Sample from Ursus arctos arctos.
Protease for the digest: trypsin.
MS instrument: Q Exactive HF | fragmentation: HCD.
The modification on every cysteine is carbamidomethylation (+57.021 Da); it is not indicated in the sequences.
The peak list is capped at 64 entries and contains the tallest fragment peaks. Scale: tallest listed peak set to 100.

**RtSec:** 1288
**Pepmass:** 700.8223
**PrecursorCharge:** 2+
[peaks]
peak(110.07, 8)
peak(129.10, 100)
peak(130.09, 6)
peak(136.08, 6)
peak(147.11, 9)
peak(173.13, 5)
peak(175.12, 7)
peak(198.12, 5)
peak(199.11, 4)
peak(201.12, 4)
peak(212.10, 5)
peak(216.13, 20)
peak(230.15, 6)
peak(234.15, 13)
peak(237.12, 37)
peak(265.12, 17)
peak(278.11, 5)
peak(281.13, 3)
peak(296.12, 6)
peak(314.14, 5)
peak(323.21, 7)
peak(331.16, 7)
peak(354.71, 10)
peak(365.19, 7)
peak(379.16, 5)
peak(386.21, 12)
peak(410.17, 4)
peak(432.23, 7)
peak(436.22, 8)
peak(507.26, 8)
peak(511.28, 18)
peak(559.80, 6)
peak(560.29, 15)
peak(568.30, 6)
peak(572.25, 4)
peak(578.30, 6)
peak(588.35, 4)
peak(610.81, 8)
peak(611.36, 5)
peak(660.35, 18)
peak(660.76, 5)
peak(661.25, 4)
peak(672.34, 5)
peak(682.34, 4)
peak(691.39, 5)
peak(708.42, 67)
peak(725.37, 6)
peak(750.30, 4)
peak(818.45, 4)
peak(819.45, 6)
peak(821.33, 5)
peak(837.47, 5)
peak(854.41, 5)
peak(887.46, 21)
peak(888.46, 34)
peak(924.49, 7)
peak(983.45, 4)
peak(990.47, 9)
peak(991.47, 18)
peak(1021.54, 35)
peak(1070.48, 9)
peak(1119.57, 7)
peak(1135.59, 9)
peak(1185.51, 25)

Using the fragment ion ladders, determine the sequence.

A precursor at m/z 700.8223 with charge 2+ means a neutral mass of 1399.630 Da.

y-ion ladder, read starting at the C-terminus, from H2O plus a proton (19.018):
y1 147.11: +128.09 = K
y2 234.15: +87.04 = S
y3 365.19: +131.04 = M
y4 436.22: +71.03 = A
y5 507.26: +71.04 = A
y6 578.30: +71.04 = A
y7 725.37: +147.07 = F
y8 854.41: +129.04 = E
y9 983.45: +129.04 = E
y10 1070.48: +87.03 = S
y11 1185.51: +115.03 = perhaps D
MH+ exceeds the last y ion by 215.13, corresponding to possibly K + S (order not shown)

The b series goes from the N-terminus, and its starting value is a proton (1.007):
b2 216.13: +215.12 = possibly K + S (order not shown)
b3 331.16: +115.03 = perhaps D

Partial sequence: [215.12][115.03]SEEFAAAMSK.

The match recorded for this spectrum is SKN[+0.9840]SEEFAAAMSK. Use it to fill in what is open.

SK accounts for the 215.12 gap (calc. 215.127).
N[+0.9840] accounts for the 115.03 gap (calc. 115.027).
Calculated mass 1399.629 Da; observed 1399.630 Da.

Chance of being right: 99%
Interpreted peaks: [(147.11, "y1 +K"), (234.15, "y2 +S"), (365.19, "y3 +M"), (436.22, "y4 +A"), (507.26, "y5 +A"), (578.30, "y6 +A"), (725.37, "y7 +F"), (854.41, "y8 +E"), (983.45, "y9 +E"), (1070.48, "y10 +S"), (1185.51, "y11 +N[+0.9840]"), (216.13, "b2 +SK"), (331.16, "b3 +N[+0.9840]"), (129.10, "y1-H2O"), (130.09, "y1-NH3"), (560.29, "y6-H2O"), (198.12, "b2-H2O"), (199.11, "b2-NH3"), (314.14, "b3-NH3")]